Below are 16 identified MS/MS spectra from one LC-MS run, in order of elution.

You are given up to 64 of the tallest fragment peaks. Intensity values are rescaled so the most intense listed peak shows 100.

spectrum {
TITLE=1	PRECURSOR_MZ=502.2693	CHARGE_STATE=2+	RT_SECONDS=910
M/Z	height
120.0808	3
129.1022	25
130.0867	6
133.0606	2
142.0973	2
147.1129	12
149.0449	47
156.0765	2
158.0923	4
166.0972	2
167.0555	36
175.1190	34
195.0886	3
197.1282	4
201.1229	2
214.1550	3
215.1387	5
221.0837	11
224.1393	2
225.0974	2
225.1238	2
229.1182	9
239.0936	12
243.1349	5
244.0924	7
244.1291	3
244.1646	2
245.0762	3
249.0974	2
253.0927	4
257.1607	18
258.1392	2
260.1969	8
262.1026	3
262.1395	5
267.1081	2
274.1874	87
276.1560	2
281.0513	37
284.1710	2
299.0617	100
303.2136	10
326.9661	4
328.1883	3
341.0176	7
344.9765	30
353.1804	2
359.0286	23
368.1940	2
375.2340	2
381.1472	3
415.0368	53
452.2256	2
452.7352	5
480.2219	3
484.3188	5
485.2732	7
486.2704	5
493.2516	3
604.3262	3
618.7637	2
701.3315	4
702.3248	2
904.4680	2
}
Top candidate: VGDKWDKR (good)
Precursor error: -0.6 ppm | Organism: Dicentrarchus labrax | Observed mass: 1002.524 Da
Annotation: y(1) = 175.1190, a(2) = 129.1022, y(2) = 303.2136, y(7)++ = 452.7352, y(1)-NH3 = 158.0923, b(6) = 701.3315, y(4) = 604.3262, a(3) = 244.1291, y(7) = 904.4680

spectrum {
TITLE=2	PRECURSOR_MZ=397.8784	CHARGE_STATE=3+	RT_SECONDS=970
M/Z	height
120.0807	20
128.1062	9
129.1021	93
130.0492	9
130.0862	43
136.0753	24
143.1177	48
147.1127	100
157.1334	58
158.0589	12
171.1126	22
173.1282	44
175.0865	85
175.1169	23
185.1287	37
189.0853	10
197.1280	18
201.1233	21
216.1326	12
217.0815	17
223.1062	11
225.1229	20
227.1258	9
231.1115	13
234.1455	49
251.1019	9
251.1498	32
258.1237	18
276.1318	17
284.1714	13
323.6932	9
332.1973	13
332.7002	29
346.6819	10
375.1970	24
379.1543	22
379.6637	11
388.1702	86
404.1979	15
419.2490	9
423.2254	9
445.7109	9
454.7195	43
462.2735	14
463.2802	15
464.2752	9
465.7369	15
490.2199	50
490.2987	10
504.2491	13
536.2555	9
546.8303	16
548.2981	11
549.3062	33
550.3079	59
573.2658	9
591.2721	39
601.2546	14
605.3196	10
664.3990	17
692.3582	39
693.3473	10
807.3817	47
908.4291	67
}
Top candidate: LAVTDSDAKGSK (firm)
Precursor error: -0.8 ppm | Organism: Dicentrarchus labrax | Observed mass: 1190.613 Da
Annotation: y(1) = 147.1127, y(1)-H2O = 129.1021, y(9) = 908.4291, a(2) = 157.1334, y(2) = 234.1455, y(8) = 807.3817, y(9)++ = 454.7195, y(1)-NH3 = 130.0862, y(7) = 692.3582, b(2) = 185.1287, y(8)++ = 404.1979, y(10)++ = 504.2491, y(2)-H2O = 216.1326, y(7)++ = 346.6819, y(6) = 605.3196, y(5) = 490.2987, y(9)-H2O++ = 445.7109

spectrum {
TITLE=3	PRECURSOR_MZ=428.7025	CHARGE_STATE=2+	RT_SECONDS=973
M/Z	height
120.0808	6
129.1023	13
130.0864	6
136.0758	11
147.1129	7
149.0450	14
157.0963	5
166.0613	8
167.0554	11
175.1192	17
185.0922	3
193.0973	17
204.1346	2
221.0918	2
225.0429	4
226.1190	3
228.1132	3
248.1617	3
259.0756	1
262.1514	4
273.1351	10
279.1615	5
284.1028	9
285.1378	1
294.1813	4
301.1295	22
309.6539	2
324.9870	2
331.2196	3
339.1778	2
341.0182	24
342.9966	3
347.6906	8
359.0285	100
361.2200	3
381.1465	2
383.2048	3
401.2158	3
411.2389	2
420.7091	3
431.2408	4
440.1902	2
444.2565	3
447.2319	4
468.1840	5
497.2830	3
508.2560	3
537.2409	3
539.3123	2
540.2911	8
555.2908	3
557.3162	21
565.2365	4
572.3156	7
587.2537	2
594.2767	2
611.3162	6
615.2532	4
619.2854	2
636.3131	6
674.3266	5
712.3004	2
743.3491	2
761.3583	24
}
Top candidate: GYQM(ox)VSR (good)
Precursor error: -0.5 ppm | Organism: Dicentrarchus labrax | Observed mass: 855.390 Da
Annotation: y(1) = 175.1192, a(2) = 193.0973, imm. Y = 136.0758, y(5)-CH4SO = 572.3156, y(5) = 636.3131, y(2) = 262.1514, y(4)-CH4SO = 444.2565, y(4) = 508.2560, y(3) = 361.2200, y(5)-H2O++ = 309.6539, y(5)-NH3 = 619.2854, b(2) = 221.0918

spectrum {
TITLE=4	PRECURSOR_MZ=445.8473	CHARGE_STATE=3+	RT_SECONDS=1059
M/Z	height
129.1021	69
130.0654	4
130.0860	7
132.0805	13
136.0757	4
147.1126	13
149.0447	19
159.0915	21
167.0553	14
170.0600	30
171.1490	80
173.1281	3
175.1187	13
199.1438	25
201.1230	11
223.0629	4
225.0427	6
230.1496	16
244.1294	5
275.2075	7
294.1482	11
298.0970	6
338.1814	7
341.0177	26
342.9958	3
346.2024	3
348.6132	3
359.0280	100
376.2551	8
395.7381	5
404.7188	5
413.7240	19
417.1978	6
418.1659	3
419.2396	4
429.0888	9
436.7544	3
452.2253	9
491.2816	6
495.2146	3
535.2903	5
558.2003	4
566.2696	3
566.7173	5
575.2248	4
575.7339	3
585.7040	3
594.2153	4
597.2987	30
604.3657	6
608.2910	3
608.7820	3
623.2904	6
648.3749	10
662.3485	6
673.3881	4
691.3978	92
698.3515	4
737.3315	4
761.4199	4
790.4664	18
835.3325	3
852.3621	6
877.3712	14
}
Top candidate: WC(cam)HDNGNNYR (good)
Precursor error: -0.7 ppm | Observed mass: 1334.520 Da
Annotation: imm. W = 159.0915, y(1) = 175.1187, y(3) = 452.2253, y(2) = 338.1814, y(5) = 623.2904, y(7) = 852.3621, y(9)-NH3++ = 566.7173, y(6) = 737.3315, imm. Y = 136.0757, y(9)++ = 575.2248, y(7)-NH3 = 835.3325, y(4) = 566.2696, y(8)++ = 495.2146, y(7)-NH3++ = 418.1659, b(5)-NH3++ = 348.6132

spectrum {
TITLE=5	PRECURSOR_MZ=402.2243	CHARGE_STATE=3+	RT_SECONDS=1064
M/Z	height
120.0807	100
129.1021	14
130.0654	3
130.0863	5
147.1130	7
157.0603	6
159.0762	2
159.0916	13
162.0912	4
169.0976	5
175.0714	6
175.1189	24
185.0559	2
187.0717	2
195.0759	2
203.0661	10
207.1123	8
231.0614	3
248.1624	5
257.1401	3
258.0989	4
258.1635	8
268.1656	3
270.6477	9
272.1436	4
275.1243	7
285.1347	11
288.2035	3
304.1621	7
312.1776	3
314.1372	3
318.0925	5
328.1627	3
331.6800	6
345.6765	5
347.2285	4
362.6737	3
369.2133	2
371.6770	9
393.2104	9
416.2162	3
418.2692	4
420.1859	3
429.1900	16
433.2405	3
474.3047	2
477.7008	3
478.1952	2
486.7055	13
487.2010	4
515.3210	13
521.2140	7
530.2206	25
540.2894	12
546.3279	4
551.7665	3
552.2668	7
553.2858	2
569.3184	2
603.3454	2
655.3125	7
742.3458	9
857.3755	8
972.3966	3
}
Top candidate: HHTKWPAVTK (good)
Precursor error: -0.2 ppm | Organism: Dicentrarchus labrax | Observed mass: 1203.651 Da
Annotation: y(1)-H2O = 129.1021, imm. W = 159.0916, y(5) = 515.3210, y(5)++ = 258.1635, b(2) = 275.1243, y(1) = 147.1130, y(1)-NH3 = 130.0863, y(2) = 248.1624, b(5)++ = 345.6765, y(4) = 418.2692, y(3) = 347.2285
Likely interfering peptide: FSDDSDHVER, 3+, precursor 402.84. Ions: y(1) = 175.1189, y(2) = 304.1621, y(4) = 540.2894, y(5) = 655.3125, y(6) = 742.3458, y(7) = 857.3755, y(8) = 972.3966

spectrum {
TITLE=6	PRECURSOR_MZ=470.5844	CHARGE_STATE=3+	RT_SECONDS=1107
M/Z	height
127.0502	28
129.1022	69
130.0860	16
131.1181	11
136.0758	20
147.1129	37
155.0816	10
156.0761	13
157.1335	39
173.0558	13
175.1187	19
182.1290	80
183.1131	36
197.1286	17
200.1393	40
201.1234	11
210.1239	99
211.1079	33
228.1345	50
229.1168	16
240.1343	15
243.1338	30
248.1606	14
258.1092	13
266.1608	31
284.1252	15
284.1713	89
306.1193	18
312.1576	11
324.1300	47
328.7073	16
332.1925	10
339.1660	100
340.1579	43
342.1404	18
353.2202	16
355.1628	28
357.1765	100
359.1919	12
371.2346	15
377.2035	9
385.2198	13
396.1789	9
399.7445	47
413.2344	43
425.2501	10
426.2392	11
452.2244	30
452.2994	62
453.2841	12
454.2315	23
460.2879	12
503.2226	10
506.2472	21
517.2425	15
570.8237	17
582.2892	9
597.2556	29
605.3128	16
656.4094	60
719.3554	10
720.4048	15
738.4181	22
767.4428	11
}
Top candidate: GDPGEAVQPVKGQK (good)
Precursor error: +0.2 ppm | Organism: Dicentrarchus labrax | Observed mass: 1408.731 Da
Annotation: y(1)-H2O = 129.1022, y(6) = 656.4094, y(12)+++ = 413.2344, y(1) = 147.1129, y(11)++ = 570.8237, y(1)-NH3 = 130.0860, y(6)++ = 328.7073, b(2) = 173.0558, y(4) = 460.2879, y(7)-NH3 = 767.4428, y(3) = 332.1925

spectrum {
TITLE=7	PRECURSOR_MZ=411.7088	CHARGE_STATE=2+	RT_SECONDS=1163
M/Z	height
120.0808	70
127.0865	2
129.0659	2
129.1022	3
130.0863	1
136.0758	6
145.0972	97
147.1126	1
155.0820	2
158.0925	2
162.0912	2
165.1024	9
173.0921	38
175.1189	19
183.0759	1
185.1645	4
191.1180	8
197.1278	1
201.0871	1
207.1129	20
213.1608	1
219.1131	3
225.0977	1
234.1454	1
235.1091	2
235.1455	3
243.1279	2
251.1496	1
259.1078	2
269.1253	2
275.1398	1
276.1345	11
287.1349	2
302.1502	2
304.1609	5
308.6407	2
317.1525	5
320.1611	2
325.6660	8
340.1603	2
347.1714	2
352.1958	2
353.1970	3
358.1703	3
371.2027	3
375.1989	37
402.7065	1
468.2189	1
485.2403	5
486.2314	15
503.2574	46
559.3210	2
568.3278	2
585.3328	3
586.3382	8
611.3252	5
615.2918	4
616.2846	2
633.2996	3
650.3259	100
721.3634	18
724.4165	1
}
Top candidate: TAFQAER (firm)
Precursor error: -0.1 ppm | Organism: Dicentrarchus labrax | Observed mass: 821.403 Da
Annotation: y(5) = 650.3259, a(2) = 145.0972, imm. F = 120.0808, y(4) = 503.2574, b(2) = 173.0921, y(3) = 375.1989, y(1) = 175.1189, y(6) = 721.3634, y(4)-NH3 = 486.2314, internal-FQ = 276.1345, y(5)++ = 325.6660, internal-AF-CO = 191.1180, y(5)-NH3++ = 317.1525, y(2) = 304.1609, y(3)-NH3 = 358.1703, y(5)-NH3 = 633.2996, internal-AF = 219.1131, internal-AFQ = 347.1714, b(3)-H2O = 302.1502, y(1)-NH3 = 158.0925, b(2)-H2O = 155.0820, y(4)-H2O++ = 243.1279, b(3) = 320.1611, y(2)-NH3 = 287.1349, internal-AE = 201.0871, precursor-H2O++ = 402.7065, internal-AE-H2O = 183.0759

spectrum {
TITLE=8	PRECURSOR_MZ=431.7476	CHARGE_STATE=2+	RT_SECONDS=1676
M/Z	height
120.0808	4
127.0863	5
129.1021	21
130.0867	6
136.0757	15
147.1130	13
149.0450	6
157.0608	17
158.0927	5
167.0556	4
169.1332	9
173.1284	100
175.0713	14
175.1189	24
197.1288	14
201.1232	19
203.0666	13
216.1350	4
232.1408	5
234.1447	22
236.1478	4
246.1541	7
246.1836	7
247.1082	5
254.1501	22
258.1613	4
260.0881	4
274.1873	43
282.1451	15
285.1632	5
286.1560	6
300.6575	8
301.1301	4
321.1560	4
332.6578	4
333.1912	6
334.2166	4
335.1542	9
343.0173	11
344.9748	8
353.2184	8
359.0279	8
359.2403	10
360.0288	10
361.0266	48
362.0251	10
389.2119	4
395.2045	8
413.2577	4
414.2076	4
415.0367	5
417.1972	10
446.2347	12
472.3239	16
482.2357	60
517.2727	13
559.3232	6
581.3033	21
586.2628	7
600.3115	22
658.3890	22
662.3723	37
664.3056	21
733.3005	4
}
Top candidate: TVSSLEVK (good)
Precursor error: -0.1 ppm | Observed mass: 861.481 Da
Annotation: a(2) = 173.1284, y(6) = 662.3723, y(1)-H2O = 129.1021, b(2) = 201.1232, y(1) = 147.1130, internal-SSLE = 417.1972, y(2) = 246.1836, y(1)-NH3 = 130.0867, y(4)-NH3++ = 236.1478

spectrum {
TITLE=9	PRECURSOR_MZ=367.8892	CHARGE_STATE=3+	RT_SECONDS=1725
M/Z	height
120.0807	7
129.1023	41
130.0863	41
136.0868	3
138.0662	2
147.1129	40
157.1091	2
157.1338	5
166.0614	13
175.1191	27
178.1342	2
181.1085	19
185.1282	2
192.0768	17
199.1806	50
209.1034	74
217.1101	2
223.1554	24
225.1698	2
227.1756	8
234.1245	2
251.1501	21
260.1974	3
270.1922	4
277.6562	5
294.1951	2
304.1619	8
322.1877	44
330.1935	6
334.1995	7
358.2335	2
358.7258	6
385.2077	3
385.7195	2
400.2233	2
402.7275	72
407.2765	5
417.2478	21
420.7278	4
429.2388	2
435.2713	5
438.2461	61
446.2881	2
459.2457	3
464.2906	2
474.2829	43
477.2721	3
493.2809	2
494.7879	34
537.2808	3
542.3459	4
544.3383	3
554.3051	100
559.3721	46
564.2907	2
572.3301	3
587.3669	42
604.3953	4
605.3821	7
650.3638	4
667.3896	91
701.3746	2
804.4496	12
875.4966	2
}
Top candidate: LLAHIHLER (firm)
Precursor error: +0.3 ppm | Organism: Dicentrarchus labrax | Observed mass: 1100.646 Da
Annotation: y(4) = 554.3051, y(5) = 667.3896, internal-AH = 209.1034, y(6)++ = 402.7275, y(7)++ = 438.2461, a(2) = 199.1806, internal-LAH = 322.1877, y(8)++ = 494.7879, y(1) = 175.1191, internal-HI-CO = 223.1554, y(3) = 417.2478, internal-HI = 251.1501, internal-AH-CO = 181.1085, y(6) = 804.4496, b(2) = 227.1756, y(2) = 304.1619, y(5)++ = 334.1995, y(8)+++ = 330.1935, b(4) = 435.2713, internal-LA-CO = 157.1338, y(4)++ = 277.6562, a(4) = 407.2765, y(5)-NH3 = 650.3638, y(4)-NH3 = 537.2808, internal-AHIH = 459.2457, y(7)-H2O++ = 429.2388, internal-LA = 185.1282, y(3)-NH3 = 400.2233, y(1)-H2O = 157.1091, internal-IHLE = 493.2809

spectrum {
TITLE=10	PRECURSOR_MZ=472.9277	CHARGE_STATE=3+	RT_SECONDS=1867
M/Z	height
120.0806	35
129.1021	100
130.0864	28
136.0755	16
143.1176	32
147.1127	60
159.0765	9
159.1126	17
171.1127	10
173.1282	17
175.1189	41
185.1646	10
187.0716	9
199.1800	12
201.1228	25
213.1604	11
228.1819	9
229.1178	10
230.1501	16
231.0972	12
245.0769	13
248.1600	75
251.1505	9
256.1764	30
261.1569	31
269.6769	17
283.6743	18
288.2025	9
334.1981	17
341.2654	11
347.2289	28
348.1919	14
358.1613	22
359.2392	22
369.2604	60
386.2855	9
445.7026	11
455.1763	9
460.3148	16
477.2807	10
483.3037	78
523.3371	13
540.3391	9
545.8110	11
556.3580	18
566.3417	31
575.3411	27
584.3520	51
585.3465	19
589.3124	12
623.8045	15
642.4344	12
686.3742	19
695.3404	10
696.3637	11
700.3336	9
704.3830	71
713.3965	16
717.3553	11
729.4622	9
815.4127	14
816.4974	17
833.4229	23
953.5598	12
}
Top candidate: RVLNTEEDLVTK (firm)
Precursor error: -0.5 ppm | Organism: Dicentrarchus labrax | Observed mass: 1415.761 Da
Annotation: y(1)-H2O = 129.1021, b(4) = 483.3037, y(2) = 248.1600, y(6) = 704.3830, b(3) = 369.2604, y(1) = 147.1127, b(5) = 584.3520, b(2)-NH3++ = 120.0806, b(5)-H2O = 566.3417, b(2) = 256.1764, y(3) = 347.2289, y(1)-NH3 = 130.0864, y(5) = 575.3411, internal-VT = 201.1228, y(7) = 833.4229, internal-EDL = 358.1613, y(6)-H2O = 686.3742, b(5)-H2O++ = 283.6743, a(5) = 556.3580, internal-VT-CO = 173.1282, y(4) = 460.3148, b(6) = 713.3965, y(2)-H2O = 230.1501, y(7)-H2O = 815.4127, b(6)-H2O++ = 348.1919, internal-ED = 245.0769, internal-TE = 231.0972, b(6)-NH3 = 696.3637, internal-VL = 213.1604, a(3) = 341.2654, internal-VL-CO = 185.1646, internal-DL = 229.1178, a(2) = 228.1819
Likely interfering peptide: GGVIHHSSGLLAIR, 3+, precursor 472.94. Ions: y(1) = 175.1189, y(2) = 288.2025, y(3) = 359.2392, y(6) = 642.4344, y(7) = 729.4622, y(8) = 816.4974

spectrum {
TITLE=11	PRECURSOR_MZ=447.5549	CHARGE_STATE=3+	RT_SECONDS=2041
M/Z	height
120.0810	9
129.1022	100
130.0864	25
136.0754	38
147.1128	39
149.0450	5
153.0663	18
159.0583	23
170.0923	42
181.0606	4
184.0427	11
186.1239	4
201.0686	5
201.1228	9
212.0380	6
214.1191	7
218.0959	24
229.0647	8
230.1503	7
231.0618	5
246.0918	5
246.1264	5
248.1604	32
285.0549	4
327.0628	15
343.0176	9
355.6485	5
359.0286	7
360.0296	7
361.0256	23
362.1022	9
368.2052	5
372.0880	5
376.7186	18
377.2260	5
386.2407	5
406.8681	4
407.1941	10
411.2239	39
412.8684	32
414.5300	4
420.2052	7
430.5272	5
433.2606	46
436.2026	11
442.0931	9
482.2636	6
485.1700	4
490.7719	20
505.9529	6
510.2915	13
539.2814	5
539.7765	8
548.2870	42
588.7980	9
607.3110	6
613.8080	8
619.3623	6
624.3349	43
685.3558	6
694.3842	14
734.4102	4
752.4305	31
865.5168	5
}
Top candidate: NMDDIKNVYTK (firm)
Precursor error: -1.0 ppm | Observed mass: 1339.643 Da
Annotation: y(1)-H2O = 129.1022, y(7)++ = 433.2606, y(5) = 624.3349, y(9)++ = 548.2870, y(3) = 411.2239, y(1) = 147.1128, imm. Y = 136.0754, y(2) = 248.1604, y(6) = 752.4305, y(1)-NH3 = 130.0864, a(2) = 218.0959, y(8)++ = 490.7719, y(6)++ = 376.7186, y(4) = 510.2915, internal-MDD = 362.1022, y(10)++ = 613.8080, b(2)-NH3 = 229.0647, y(9)-NH3++ = 539.7765, internal-NV = 214.1191, y(2)-H2O = 230.1503, y(5)-NH3 = 607.3110, y(8)-NH3++ = 482.2636, b(2) = 246.0918, y(7) = 865.5168, internal-DD = 231.0618, y(6)-NH3++ = 368.2052, y(9)-H2O++ = 539.2814, internal-NV-CO = 186.1239

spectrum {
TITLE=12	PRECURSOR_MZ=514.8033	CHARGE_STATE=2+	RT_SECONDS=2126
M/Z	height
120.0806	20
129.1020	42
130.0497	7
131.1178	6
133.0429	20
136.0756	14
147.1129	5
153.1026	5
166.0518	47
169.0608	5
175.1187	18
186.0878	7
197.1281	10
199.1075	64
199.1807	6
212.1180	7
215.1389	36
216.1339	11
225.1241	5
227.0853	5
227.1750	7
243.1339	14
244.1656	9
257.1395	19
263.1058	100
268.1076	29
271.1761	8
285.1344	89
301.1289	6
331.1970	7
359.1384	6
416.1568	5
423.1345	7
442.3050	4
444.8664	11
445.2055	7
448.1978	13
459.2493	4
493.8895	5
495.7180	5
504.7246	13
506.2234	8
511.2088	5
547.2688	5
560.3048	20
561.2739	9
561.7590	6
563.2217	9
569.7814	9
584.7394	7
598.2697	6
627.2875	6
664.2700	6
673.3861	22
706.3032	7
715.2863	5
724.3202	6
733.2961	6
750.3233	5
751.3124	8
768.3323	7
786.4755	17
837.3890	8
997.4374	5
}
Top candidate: EIILTQSPK (firm)
Precursor error: +0.7 ppm | Observed mass: 1027.592 Da
Annotation: y(1)-H2O = 129.1020, a(2) = 215.1389, y(6) = 673.3861, y(5) = 560.3048, y(7) = 786.4755, b(2) = 243.1339, y(2) = 244.1656, y(3) = 331.1970, y(1) = 147.1129, b(2)-H2O = 225.1241

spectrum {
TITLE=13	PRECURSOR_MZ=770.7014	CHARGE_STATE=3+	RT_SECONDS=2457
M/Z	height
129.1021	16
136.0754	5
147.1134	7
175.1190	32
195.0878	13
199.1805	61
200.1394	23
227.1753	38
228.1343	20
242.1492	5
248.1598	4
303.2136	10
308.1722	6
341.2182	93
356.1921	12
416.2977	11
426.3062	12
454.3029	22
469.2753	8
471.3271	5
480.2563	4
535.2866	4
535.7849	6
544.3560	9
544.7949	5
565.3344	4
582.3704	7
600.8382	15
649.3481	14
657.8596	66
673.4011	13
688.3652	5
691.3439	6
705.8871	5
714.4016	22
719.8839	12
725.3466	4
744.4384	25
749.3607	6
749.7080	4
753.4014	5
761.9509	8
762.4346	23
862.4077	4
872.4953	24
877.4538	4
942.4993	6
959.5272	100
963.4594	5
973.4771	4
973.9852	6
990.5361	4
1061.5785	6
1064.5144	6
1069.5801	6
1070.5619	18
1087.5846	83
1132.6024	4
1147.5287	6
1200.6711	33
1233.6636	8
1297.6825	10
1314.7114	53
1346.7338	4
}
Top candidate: KIM(ox)DALQDTDVTTHNDFTTK (good)
Precursor error: -0.9 ppm | Organism: Dicentrarchus labrax | Observed mass: 2309.082 Da
Annotation: y(1)-H2O = 129.1021, y(1) = 147.1134, b(10) = 1147.5287, y(9) = 1064.5144, y(8) = 963.4594, b(6) = 688.3652, y(2) = 248.1598, y(7) = 862.4077, y(6) = 725.3466

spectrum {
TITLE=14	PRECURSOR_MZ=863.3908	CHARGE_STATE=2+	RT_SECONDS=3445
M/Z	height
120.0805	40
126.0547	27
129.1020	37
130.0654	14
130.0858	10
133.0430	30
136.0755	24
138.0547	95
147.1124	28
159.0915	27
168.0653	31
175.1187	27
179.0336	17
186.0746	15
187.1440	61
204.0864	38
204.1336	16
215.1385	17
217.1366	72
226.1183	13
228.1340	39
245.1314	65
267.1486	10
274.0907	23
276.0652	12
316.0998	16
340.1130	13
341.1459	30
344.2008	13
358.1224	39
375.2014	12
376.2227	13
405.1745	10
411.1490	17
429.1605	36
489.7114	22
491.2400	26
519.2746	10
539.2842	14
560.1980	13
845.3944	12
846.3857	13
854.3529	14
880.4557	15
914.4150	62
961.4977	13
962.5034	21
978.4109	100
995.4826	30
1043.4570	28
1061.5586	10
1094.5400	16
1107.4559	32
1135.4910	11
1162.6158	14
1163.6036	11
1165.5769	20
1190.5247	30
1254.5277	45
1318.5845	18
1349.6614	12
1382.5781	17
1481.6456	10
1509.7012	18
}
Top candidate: MIVQFEPQM(ox)DGC(cam)VR (firm)
Precursor error: -0.8 ppm | Organism: Dicentrarchus labrax | Observed mass: 1724.767 Da
Annotation: y(8) = 978.4109, a(2) = 217.1366, b(2) = 245.1314, y(8)-CH4SO = 914.4150, y(10) = 1254.5277, imm. F = 120.0805, y(9) = 1107.4559, y(10)-CH4SO = 1190.5247, imm. C(cam) = 133.0430, y(9)-CH4SO = 1043.4570, y(1) = 175.1187, y(4) = 491.2400, y(8)++ = 489.7114, y(11)-CH4SO = 1318.5845, y(11) = 1382.5781, b(3) = 344.2008, internal-VQF = 375.2014, y(12) = 1481.6456, internal-QFE = 405.1745

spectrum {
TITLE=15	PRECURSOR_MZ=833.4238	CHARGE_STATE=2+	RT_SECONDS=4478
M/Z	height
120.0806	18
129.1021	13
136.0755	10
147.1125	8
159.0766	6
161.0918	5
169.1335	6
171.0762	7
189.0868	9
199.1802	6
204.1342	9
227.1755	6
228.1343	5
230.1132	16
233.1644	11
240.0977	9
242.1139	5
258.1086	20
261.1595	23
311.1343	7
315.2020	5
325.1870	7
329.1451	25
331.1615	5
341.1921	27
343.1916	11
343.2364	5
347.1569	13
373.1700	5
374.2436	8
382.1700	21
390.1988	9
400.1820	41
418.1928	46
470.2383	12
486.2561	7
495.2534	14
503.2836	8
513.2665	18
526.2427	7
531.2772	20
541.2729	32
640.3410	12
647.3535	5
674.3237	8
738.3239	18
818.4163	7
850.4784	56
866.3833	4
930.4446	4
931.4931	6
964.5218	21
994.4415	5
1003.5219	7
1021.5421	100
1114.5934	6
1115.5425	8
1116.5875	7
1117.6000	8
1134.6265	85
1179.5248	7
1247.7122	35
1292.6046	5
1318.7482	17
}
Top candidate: FLILNAQQPDGM(ox)FR (good)
Precursor error: -0.8 ppm | Organism: Dicentrarchus labrax | Observed mass: 1664.833 Da
Annotation: b(2) = 261.1595, imm. F = 120.0806, y(6) = 738.3239, a(2) = 233.1644, b(3) = 374.2436, y(6)-CH4SO = 674.3237, y(10) = 1179.5248, y(4) = 526.2427, y(11) = 1292.6046, y(8) = 994.4415, y(8)-CH4SO = 930.4446, y(7) = 866.3833

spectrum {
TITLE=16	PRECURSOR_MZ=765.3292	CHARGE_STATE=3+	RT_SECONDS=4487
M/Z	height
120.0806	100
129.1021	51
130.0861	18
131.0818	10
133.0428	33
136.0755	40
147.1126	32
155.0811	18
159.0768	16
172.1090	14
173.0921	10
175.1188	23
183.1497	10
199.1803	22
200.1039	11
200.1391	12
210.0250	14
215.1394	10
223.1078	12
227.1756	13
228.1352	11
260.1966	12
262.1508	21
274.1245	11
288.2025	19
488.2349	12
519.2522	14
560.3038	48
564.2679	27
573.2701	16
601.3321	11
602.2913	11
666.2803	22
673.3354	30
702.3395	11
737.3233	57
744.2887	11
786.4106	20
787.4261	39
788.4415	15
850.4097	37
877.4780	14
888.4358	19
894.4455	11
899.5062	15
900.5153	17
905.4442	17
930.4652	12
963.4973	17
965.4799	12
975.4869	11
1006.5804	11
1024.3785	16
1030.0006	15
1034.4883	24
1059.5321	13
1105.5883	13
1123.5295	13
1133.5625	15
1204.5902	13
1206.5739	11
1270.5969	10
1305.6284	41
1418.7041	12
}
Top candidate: AGTDSDASM(ox)TAFC(cam)LIAM(ox)QESR (good)
Precursor error: -0.1 ppm | Organism: Dicentrarchus labrax | Observed mass: 2292.966 Da
Annotation: imm. F = 120.0806, y(6) = 737.3233, y(7) = 850.4097, imm. C(cam) = 133.0428, y(1) = 175.1188, y(5) = 666.2803, y(2) = 262.1508, y(7)-CH4SO = 786.4106, y(8) = 963.4973, b(11) = 1024.3785, y(4) = 519.2522, y(9) = 1123.5295, y(9)-CH4SO = 1059.5321, y(5)-CH4SO = 602.2913, y(10) = 1270.5969

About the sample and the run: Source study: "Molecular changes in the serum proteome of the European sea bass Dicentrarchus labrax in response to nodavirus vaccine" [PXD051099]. The sample under study is from Dicentrarchus labrax. The study characterises the serum proteome of European sea bass by shotgun proteomics and compares serum from fish vaccinated against red-spotted grouper nervous necrosis nodavirus (RGNNV) with serum from unvaccinated fish. Experimental condition: material: blood serum. Enzyme: trypsin. Which instrument? Orbitrap Exploris 480.